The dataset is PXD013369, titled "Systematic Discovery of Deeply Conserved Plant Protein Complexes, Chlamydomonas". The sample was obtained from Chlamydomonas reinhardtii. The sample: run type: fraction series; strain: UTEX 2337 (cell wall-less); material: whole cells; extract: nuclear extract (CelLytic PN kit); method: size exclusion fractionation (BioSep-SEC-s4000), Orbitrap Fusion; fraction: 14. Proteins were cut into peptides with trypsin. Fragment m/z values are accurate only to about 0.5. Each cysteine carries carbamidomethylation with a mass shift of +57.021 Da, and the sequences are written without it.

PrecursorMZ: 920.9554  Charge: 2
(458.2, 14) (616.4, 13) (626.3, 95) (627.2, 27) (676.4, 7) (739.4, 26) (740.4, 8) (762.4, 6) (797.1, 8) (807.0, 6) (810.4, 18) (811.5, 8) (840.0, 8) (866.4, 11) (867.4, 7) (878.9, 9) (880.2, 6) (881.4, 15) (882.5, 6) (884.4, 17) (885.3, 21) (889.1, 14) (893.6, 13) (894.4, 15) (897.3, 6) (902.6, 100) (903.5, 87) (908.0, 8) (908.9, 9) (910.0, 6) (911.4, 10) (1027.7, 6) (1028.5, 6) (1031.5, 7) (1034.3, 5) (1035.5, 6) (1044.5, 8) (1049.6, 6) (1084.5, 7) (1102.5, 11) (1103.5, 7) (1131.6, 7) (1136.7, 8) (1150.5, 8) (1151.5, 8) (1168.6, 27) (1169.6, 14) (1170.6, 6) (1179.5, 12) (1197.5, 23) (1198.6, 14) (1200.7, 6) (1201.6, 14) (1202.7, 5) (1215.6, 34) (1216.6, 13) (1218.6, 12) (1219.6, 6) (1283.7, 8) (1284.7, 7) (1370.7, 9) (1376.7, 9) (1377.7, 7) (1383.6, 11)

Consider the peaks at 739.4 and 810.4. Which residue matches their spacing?
With a residue mass of 71.0, alanine (A) matches the gap of 71.0.

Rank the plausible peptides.
FGLM(+15.99)GTSSYAALPAPWR [very high]

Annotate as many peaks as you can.
626.3 y5, 1215.6 b12, 627.2 y5 13C, 739.4 y6, 1197.5 b12-H2O, 810.4 y7, 881.4 y8, 1198.6 b12-H2O 13C, 1201.6 y11-NH3, 458.2 y3, 1216.6 b12 13C, 1218.6 y11, 1102.5 b11, 1383.6 b14, 1376.7 y13, 740.4 y6 13C, 811.5 y7 13C, 1044.5 y9, 1377.7 y13 13C, 1031.5 b10, 1084.5 b11-H2O, 1131.6 y10, 1103.5 b11 13C, 1219.6 y11 13C, 1200.7 y11-H2O, 762.4 y14^2, 882.5 y8 13C, 1202.7 y11-NH3 13C

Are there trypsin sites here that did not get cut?
Count: 0.

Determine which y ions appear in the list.
y3, y5, y6, y7, y8, y9, y10, y11, y13 and y14.

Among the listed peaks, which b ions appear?
b10, b11, b12 and b14.